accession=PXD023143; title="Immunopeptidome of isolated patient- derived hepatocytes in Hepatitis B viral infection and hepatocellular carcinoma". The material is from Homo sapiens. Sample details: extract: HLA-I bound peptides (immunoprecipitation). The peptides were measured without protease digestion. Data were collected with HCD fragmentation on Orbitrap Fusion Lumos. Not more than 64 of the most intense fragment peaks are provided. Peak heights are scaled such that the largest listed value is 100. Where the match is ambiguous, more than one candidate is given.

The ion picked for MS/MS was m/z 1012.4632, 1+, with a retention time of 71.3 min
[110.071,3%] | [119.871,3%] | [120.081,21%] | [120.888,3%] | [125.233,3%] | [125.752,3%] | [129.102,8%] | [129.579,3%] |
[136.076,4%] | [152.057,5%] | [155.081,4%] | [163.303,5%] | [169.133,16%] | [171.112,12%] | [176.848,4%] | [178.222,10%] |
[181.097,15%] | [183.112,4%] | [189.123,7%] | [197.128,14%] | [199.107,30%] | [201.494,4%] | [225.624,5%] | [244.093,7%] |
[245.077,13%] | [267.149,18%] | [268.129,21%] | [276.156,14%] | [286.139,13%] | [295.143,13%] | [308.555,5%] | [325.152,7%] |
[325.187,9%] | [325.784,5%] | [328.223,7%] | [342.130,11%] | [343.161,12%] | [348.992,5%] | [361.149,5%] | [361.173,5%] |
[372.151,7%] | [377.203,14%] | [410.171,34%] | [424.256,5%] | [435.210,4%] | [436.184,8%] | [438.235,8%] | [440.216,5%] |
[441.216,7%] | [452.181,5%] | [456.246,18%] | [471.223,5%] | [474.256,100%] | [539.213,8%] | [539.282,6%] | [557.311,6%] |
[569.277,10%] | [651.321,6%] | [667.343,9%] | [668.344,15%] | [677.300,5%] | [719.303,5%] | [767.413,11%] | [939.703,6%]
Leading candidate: FFDEPTSGL
Confidence in the match: 0.99
Modified residues: none
Elemental formula: C47H65N9O16
Monoisotopic mass: 1011.4549 Da
Matched intensity: 48%
Backbone bonds with an ion: 6 of 8
Order not fixed by the main ion series: G8-L9
Assigned peaks:
189.123: y2
276.156: y3
377.203: y4
474.256: y5
295.143: b2
410.171: b3
539.213: b4
171.112: y2-H2O
456.246: y5-H2O
719.303: b6-H2O
267.149: a2
268.129: PTS-H2O internal
286.139: PTS internal
342.130: DEP internal
343.161: PTSG internal
120.081: immonium F